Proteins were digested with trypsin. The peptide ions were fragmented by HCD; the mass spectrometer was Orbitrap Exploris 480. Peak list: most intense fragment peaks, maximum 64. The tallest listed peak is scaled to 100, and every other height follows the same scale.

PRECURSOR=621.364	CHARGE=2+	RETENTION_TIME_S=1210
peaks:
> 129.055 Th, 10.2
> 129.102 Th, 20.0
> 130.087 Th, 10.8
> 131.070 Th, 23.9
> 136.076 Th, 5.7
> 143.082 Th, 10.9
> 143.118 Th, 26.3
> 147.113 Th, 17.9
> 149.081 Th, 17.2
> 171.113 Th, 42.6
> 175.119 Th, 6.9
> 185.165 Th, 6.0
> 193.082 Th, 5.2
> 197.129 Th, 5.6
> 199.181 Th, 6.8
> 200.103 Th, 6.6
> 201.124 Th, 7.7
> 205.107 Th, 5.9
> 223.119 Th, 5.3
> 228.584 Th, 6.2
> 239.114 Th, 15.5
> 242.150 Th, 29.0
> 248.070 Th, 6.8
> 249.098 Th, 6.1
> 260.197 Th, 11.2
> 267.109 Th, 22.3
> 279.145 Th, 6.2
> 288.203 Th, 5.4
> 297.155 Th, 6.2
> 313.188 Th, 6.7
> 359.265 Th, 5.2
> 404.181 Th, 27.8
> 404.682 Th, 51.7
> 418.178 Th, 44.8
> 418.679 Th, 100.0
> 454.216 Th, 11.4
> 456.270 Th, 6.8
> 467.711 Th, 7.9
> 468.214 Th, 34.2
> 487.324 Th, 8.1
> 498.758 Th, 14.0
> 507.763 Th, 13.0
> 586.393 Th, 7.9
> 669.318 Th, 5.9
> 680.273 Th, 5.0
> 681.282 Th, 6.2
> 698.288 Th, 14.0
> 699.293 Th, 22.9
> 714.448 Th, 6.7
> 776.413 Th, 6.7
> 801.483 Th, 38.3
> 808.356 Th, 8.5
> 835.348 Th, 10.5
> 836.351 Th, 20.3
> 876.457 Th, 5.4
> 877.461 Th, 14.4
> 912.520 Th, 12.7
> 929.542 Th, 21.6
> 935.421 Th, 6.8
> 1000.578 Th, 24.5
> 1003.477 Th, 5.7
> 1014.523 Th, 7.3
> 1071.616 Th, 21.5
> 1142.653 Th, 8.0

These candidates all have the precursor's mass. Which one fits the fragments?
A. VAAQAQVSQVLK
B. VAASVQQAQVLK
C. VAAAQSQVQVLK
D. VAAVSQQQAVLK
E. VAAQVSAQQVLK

Candidate C. Compare the matched b and y ions: 10 for A, 9 for B, 14 for C, 8 for D and 9 for E.

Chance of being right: 99%
Fragment matches: y(1)-18 at 129.102, y(1)-17 at 130.087, a(2) at 143.118, y(1) at 147.113, b(2) at 171.113, b(3) at 242.150, y(2) at 260.197, b(4) at 313.188, y(3) at 359.265, y(8)-18^2 at 456.270, y(4) at 487.324, y(5) at 586.393, y(6) at 714.448, y(7) at 801.483, y(8)-17 at 912.520, y(8) at 929.542, y(9) at 1000.578, y(10) at 1071.616, y(11) at 1142.653